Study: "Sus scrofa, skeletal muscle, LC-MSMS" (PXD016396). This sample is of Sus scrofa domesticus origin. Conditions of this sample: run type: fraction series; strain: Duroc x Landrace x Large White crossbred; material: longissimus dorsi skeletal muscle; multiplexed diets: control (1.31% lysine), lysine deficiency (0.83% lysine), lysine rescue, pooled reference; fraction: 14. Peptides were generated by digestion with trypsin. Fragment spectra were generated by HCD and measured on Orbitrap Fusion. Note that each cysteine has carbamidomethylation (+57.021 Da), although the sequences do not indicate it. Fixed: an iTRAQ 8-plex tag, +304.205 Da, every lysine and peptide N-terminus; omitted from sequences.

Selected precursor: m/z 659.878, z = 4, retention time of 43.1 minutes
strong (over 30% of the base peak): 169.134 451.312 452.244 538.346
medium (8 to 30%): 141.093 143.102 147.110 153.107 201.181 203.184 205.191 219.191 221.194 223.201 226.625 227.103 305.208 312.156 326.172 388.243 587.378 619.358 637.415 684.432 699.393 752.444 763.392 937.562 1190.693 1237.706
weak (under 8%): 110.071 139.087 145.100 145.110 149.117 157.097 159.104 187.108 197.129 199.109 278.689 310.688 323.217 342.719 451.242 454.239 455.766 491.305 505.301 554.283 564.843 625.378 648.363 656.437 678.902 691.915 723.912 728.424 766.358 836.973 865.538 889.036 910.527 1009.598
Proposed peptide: M[Oxidation]PVDPPGKPEVIDVSK
ID confidence: 99%
PTMs: oxidation on M1 | Formula: C97[13C]21H198N27[15N]3O34S | Calculated monoisotopic mass: 2635.5023 Da | Matched intensity: 48% | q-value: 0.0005
Labelled peaks:
b1: 452.244
y2: 538.346
y1: 451.312
b4: 763.392
int PVD: 312.156
b4-CH4SO: 699.393
int PPGK: 684.432
y4: 752.444
y12++: 937.562
y3: 637.415
int PEV: 326.172
y8: 1190.693
int PGK: 587.378
y12+++: 625.378
b8++: 723.912
y5: 865.538
int PEVID: 554.283
y11++: 889.036
b3: 648.363
int PPGKPE: 910.527
b10++: 836.973